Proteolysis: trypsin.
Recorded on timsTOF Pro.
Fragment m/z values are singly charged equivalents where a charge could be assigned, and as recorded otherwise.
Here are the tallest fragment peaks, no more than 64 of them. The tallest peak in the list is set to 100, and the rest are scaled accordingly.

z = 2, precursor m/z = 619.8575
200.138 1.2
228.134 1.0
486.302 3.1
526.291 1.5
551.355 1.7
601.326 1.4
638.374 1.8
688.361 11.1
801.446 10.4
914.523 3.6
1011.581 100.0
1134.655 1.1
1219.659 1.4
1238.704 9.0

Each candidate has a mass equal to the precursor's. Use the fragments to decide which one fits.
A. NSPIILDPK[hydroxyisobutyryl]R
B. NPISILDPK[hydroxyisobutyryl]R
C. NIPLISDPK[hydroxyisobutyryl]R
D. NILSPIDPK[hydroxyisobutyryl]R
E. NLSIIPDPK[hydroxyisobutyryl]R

Candidate C.

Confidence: 90%
Peaks accounted for: 486.302 y3 | 601.326 y4 | 688.361 y5 | 801.446 y6 | 914.523 y7 | 1011.581 y8 | 228.134 b2 | 551.355 b5 | 200.138 a2 | 1238.704 precursor